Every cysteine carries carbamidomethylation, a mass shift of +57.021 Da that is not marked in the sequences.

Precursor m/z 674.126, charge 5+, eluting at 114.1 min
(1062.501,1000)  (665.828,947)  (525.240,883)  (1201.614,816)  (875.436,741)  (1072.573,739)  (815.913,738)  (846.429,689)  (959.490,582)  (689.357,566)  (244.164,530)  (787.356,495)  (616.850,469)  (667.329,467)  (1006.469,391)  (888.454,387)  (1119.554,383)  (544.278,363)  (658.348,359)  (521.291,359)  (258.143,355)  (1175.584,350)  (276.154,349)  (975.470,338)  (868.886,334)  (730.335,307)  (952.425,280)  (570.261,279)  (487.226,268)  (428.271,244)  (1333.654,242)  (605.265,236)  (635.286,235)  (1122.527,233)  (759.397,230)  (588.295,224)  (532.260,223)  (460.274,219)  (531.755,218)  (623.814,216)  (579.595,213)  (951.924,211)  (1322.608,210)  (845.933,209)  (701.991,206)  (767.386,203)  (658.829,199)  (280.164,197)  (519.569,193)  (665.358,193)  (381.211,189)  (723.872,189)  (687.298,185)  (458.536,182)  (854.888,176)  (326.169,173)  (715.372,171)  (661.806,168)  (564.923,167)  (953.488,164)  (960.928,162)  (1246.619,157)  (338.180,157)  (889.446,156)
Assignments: 338.180 [b3], 487.226 [b12^3], 521.291 [y5], 525.240 [b13^3], 531.755 [y10^2], 532.260 [y10^2 iso1], 544.278 [y16^3], 579.595 [b14^3], 588.295 [y11^2], 605.265 [b10^2], 623.814 [y12^2], 658.348 [y6], 661.806 [b11^2], 667.329 [y13^2], 723.872 [y14^2], 730.335 [b12^2], 759.397 [y7], 767.386 [y15^2], 787.356 [b13^2], 815.913 [y16^2], 846.429 [y8], 868.886 [b14^2], 951.924 [b16-H2O^2], 952.425 [b16-NH3^2], 960.928 [b16^2], 975.470 [y9], 1062.501 [y10], 1175.584 [y11], 1246.619 [y12], 1322.608 [b11], 1333.654 [y13]
Call: LSHTEDHNQFLHNYPSLSALSESTHSSSIK
Estimated probability: 0.99
Modifications: none; Molecular formula: C145H220N42O51; Calculated mass: 3365.5913 Da; Bonds covered: 17 of 29

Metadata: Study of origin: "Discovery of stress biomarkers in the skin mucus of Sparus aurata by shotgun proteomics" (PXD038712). The material is from Sparus aurata. Conditions of this sample: material: skin mucus; treatment: hypoxia. Protease used: trypsin. The mass spectrometer was Q Exactive.